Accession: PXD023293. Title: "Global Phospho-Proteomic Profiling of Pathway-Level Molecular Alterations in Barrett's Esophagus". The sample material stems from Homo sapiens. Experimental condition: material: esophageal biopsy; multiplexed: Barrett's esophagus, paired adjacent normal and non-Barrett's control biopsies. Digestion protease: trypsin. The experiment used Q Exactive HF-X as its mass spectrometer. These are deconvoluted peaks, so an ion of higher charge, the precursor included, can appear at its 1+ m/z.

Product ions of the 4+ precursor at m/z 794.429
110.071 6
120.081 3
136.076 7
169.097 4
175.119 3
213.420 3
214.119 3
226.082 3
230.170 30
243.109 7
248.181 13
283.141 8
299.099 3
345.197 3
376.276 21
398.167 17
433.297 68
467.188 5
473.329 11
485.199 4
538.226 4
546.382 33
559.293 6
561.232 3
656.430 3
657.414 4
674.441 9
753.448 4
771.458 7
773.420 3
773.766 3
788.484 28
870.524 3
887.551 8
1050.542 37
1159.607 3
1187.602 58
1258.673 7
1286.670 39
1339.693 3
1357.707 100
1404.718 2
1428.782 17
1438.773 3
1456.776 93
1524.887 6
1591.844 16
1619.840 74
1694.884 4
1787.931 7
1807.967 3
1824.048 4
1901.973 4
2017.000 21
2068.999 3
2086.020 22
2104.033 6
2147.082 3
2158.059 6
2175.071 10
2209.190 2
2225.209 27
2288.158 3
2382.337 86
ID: (tmt)-IRYESGDHVAVYPANDSALVNQLGK(tmt) - 99%
Monoisotopic mass: 3173.6875 Da | Backbone bonds with an ion: 17 of 24 | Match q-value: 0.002 | Species: Homo sapiens | Precursor neutral mass: 3173.687 Da | Order taken from the database: I1-D7, P13-A14
Annotated peaks:
110.071 6 immonium H
120.081 3 ?
136.076 7 immonium Y
169.097 4 int(PA)
175.119 3 ?
213.420 3 ?
214.119 3 int(VN)
226.082 3 ?
230.170 30 tag ion
243.109 7 int(NQ)
248.181 13 ?
283.141 8 int(PAN)
299.099 3 ?
345.197 3 ?
376.276 21 y1
398.167 17 int(PAND)
433.297 68 y2
467.188 5 ?
473.329 11 ?
485.199 4 int(PANDS)
538.226 4 ?
546.382 33 y3
559.293 6 ?
561.232 3 ?
656.430 3 y4-H2O
657.414 4 y4-NH3
674.441 9 y4
753.448 4 ?
771.458 7 y5-NH3
773.420 3 ?
773.766 3 ?
788.484 28 y5
870.524 3 y6-NH3
887.551 8 y6
1050.542 37 b7
1159.607 3 a8
1187.602 58 b8
1258.673 7 a9
1286.670 39 b9
1339.693 3 b10-H2O
1357.707 100 b10
1404.718 2 ?
1428.782 17 a11
1438.773 3 b11-H2O
1456.776 93 b11
1524.887 6 ?
1591.844 16 a12
1619.840 74 b12
1694.884 4 ?
1787.931 7 b14
1807.967 3 ?
1824.048 4 ?
1901.973 4 b15
2017.000 21 b16
2068.999 3 ?
2086.020 22 b17-H2O
2104.033 6 b17
2147.082 3 a18
2158.059 6 b18-NH3
2175.071 10 b18
2209.190 2 ?
2225.209 27 ?
2288.158 3 b19
2382.337 86 ?